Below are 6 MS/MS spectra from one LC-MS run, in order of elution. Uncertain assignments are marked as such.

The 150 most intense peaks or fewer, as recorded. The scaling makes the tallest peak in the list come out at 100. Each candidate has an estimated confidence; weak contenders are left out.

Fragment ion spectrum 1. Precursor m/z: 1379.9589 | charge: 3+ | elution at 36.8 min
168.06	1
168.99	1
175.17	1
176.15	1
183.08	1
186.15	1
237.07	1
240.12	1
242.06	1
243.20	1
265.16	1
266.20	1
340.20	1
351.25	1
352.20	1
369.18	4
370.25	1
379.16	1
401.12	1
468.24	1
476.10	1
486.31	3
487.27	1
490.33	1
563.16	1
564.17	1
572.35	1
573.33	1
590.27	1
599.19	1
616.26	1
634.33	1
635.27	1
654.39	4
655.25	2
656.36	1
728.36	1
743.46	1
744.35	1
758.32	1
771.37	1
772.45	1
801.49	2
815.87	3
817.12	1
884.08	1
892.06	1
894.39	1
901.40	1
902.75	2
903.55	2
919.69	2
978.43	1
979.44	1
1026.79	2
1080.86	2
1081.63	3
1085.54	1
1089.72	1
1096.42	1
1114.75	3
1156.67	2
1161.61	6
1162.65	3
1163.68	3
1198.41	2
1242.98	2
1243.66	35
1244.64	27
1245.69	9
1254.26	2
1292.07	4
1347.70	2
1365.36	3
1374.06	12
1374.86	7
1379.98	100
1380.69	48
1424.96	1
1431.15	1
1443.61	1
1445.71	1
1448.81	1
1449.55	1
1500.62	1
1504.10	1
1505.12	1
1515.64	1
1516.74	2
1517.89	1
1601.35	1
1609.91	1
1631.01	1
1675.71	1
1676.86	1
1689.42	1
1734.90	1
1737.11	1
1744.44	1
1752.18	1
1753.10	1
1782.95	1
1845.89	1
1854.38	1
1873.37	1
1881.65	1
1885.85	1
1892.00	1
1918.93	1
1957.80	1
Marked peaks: 175.17 (y1), 369.18 (y3), 1089.72 (y10), 1516.74 (y15), 815.87 (y16^2+), 1243.66 (y23^2+), 1292.07 (y35^3+), 265.16 (b2), 772.45 (b6), 901.40 (b7), 1198.41 (b20^2+), 352.20 (y3-NH3), 237.07 (a2), 1374.06 (parent-H2O^3+), 370.25 (y3 M+1), 1517.89 (y15 M+1)
Peptide call: TYLQQ[+0.9840]HEETPASHEKEGYHQLNAGIEGCCSGIQEPPR
Match confidence: speculative
Other candidates: TYLQ[+0.9840]QHEETPASHEKEGYHQLNAGIEGCCSGIQEPPR, speculative; TYLQQHEETPASHEKEGYHQLNAGIEGCCSGIQEPPR picked at isotope +1, speculative; TYLQQHEETPASHEKEGYHQ[+0.9840]LNAGIEGCCSGIQEPPR, speculative
Neutral mass: 4136.855 Da

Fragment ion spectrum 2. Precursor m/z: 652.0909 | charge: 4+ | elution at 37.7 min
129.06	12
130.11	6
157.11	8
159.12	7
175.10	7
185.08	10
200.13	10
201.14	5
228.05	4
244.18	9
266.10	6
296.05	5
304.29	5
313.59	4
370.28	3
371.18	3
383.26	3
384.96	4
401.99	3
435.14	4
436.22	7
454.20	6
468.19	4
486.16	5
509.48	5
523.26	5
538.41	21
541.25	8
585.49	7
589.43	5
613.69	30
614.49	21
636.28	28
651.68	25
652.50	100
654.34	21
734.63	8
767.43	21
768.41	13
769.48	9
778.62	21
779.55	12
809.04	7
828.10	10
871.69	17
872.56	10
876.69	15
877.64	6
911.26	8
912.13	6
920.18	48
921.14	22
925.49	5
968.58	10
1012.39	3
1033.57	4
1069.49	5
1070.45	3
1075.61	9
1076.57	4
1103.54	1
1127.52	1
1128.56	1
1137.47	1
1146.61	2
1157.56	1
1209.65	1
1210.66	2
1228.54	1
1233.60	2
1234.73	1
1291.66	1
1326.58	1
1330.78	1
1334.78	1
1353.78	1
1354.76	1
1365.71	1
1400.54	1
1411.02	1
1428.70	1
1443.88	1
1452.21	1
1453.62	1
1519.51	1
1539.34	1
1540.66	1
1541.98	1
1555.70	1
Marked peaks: 509.48 (y5), 968.58 (y9), 1209.65 (y11), 1353.78 (y13), 778.62 (y15^2+), 828.10 (y16^2+), 871.69 (y17^2+), 920.18 (y18^2+), 613.69 (y18^3+), 159.12 (b2), 296.05 (b3), 383.26 (b4), 454.20 (b5), 228.05 (b5^2+), 541.25 (b6), 654.34 (b7), 767.43 (b8), 1137.47 (b12), 129.06 (y1-H2O), 589.43 (y6-NH3), 1146.61 (y23-H2O^2+), 436.22 (b5-H2O), 523.26 (b6-H2O), 636.28 (b7-H2O), 768.41 (b8 M+1)
Peptide call: SAHSASLIPSVSN[+0.9840]GSLKFQSPPHAGK
Match confidence: good
Other candidates: -
Elemental formula: C114H181N33O37
Explained intensity: 41%
Neutral mass: 2604.334 Da
Order not fixed by the main ion series: S1-A2, G14-S15, L16-K17, F18-P21, P22-K26

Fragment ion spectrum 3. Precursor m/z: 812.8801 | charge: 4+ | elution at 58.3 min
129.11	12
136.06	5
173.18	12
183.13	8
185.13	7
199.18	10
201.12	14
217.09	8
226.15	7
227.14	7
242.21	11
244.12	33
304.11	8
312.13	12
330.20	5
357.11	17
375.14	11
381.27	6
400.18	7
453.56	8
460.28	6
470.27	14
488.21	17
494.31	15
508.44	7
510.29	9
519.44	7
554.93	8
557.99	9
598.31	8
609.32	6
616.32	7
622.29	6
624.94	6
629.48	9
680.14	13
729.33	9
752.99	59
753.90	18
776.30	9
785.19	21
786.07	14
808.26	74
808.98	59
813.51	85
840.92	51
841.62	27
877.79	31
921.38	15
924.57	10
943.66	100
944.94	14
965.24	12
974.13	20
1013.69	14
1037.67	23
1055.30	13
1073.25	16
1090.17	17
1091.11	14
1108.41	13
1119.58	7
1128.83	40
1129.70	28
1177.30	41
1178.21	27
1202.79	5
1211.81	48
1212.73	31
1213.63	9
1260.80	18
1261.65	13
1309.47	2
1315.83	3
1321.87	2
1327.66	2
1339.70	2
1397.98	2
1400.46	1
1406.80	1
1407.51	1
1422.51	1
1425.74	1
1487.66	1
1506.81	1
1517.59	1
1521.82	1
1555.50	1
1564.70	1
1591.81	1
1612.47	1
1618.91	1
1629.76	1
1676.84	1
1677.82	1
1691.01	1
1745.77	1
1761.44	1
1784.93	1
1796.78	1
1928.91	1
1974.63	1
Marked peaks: 244.12 (y2), 381.27 (y3), 494.31 (y4), 609.32 (y5), 508.44 (y8^2+), 557.99 (y9^2+), 622.29 (y10^2+), 680.14 (y11^2+), 1211.81 (y20^2+), 1260.80 (y21^2+), 840.92 (y21^3+), 921.38 (y23^3+), 974.13 (y25^3+), 201.12 (b2), 330.20 (b3), 488.21 (b5), 729.33 (b7), 129.11 (y1-H2O), 226.15 (y2-H2O), 227.14 (y2-NH3), 183.13 (b2-H2O), 312.13 (b3-H2O), 400.18 (b4-NH3), 470.27 (b5-H2O), 1108.41 (b20-H2O^2+), 173.18 (a2), 460.28 (a5), 944.94 (y15^2+ or y24^3+)
Peptide call: ISESALQPSPPPRGDY[+79.9663]DDEVFMKDLHPK
Match confidence: tentative
Other candidates: ISESALQPS[+79.9663]PPPRGDYDDEVFMKDLHPK, speculative
Neutral mass: 3247.491 Da

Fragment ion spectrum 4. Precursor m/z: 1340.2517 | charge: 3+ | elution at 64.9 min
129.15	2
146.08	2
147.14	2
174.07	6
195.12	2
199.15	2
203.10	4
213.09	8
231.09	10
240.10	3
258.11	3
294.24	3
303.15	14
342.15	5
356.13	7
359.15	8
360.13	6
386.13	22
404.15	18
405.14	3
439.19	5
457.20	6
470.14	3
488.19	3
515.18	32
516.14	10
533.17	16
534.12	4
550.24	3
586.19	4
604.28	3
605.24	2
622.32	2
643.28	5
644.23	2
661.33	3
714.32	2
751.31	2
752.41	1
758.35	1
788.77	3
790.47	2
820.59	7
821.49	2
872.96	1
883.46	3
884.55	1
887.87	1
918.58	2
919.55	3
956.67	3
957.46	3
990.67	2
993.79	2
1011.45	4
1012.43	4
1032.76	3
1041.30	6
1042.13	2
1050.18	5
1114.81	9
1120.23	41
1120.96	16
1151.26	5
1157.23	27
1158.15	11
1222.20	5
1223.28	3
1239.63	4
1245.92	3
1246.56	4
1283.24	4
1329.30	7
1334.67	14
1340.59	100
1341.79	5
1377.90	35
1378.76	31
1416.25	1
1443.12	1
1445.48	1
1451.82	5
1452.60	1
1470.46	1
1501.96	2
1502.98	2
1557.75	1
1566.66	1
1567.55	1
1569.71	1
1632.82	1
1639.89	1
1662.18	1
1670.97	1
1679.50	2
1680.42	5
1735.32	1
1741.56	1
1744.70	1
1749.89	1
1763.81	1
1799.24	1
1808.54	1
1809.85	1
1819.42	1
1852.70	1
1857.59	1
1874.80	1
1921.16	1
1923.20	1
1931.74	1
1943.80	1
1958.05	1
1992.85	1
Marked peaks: 294.24 (y2), 622.32 (y5), 751.31 (y6), 1011.45 (y8), 790.47 (y13^2+), 956.67 (y16^2+), 1157.23 (y20^2+), 1329.30 (y23^2+), 1377.90 (y24^2+), 1501.96 (y26^2+), 1679.50 (y29^2+), 1120.23 (y29^3+), 1239.63 (y32^3+), 203.10 (b3^2+), 129.15 (y1-H2O), 604.28 (y5-H2O), 1334.67 (parent-H2O^3+), 752.41 (y6 M+1), 1012.43 (y8 M+1)
Peptide call: [+43.0058]-METEQPEETFPNTETNGEFGKRPAEDMEEEQAFK
Match confidence: speculative
Other candidates: -
Neutral mass: 4017.733 Da

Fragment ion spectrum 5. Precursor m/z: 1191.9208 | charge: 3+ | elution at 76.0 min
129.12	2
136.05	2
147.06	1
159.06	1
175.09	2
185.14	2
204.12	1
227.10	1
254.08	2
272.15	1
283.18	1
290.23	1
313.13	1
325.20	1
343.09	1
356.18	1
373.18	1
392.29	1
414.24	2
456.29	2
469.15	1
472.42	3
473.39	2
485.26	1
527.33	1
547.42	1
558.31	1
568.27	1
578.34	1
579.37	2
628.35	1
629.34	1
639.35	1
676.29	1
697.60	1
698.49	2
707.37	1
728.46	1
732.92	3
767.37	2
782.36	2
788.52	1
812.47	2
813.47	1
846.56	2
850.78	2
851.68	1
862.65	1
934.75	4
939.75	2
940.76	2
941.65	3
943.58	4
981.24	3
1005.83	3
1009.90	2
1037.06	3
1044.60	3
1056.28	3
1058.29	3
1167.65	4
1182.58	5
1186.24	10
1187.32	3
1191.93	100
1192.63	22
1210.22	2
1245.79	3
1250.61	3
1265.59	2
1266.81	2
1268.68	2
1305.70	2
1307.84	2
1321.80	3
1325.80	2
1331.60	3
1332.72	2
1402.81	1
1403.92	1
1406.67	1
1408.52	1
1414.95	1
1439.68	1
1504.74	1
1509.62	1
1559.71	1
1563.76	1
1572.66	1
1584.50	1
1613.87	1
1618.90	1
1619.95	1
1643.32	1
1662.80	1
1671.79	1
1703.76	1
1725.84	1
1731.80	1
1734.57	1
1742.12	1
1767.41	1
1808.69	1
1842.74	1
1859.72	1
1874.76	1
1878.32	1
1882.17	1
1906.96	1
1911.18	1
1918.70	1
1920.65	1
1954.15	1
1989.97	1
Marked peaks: 175.09 (y1), 456.29 (y4), 698.49 (y6), 1005.83 (y18^2+), 1268.68 (y23^2+), 1058.29 (y28^3+), 185.14 (b2), 1265.59 (b11), 697.60 (b12^2+), 732.92 (b13^2+), 1563.76 (b14), 782.36 (b14^2+), 981.24 (b17^2+), 1009.90 (b18^2+), 1210.22 (b22^2+), 1266.81 (b23^2+), 1559.71 (b28^2+), 862.65 (y16-H2O^2+), 272.15 (a3), 373.18 (a4), 767.37 (a7)
Peptide call: ALDTTRHELPMQAVHMEGSGQELLDDLEPALR picked at isotope +1
Match confidence: fair
Other candidates: ALDTTRHELPMQAVHMEGSGQ[+0.9840]ELLDDLEPALR, speculative
Neutral mass: 3572.741 Da (M+1 peak)

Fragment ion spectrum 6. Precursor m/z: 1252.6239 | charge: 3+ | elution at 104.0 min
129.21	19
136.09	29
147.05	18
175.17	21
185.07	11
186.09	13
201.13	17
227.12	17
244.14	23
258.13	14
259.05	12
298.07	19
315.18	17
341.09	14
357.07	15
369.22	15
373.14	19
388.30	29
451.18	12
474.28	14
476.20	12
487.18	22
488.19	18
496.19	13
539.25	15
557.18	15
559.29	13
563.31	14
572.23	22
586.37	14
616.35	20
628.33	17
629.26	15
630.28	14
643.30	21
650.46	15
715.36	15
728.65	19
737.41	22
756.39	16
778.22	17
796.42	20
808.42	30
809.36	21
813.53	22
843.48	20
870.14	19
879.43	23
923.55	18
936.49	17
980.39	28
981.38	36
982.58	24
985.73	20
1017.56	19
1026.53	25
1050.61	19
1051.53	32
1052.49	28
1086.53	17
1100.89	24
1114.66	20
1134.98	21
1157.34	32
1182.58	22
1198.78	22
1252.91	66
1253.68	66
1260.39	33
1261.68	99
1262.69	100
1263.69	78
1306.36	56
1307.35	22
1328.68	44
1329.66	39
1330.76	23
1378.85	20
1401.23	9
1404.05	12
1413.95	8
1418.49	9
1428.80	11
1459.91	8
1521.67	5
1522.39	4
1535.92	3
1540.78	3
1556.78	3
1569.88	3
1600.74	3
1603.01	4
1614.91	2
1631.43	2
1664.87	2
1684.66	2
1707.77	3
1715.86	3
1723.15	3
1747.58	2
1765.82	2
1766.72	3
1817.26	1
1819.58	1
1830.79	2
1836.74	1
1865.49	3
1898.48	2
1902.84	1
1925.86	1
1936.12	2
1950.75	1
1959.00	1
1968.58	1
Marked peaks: 147.05 (y1), 388.30 (y3), 487.18 (y4), 244.14 (y4^2+), 616.35 (y5), 715.36 (y6), 1086.53 (y9), 1428.80 (y13), 1600.74 (y28^2+), 201.13 (b2), 315.18 (b3), 557.18 (b5), 813.53 (b7), 1521.67 (b27^2+), 258.13 (y2-NH3), 1540.78 (y14-NH3), 1198.78 (y22-H2O^2+), 298.07 (b3-NH3), 539.25 (b5-H2O), 796.42 (b7-NH3), 981.38 (b8-H2O), 1026.53 (b18-H2O^2+)
Peptide call: EANELQQWITEKEAALTNEEVGADLEQ[+0.9840]VEVLQK
Match confidence: speculative
Other candidates: EANELQQWITEKEAALTNEEVGADLEQVEVLQK picked at isotope +1, speculative; EANELQQWITEKEAALTN[+0.9840]EEVGADLEQVEVLQK, speculative
Neutral mass: 3754.850 Da

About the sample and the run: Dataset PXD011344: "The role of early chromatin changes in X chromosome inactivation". The sample is from Mus musculus. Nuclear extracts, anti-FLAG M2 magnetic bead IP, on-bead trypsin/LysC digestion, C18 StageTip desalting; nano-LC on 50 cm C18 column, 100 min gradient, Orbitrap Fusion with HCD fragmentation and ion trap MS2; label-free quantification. The protein sample was treated with trypsin for digestion. The instrument in this experiment was Orbitrap Fusion; ions were fragmented by HCD. Low-resolution MS/MS; allow 0.5 m/z on fragment masses.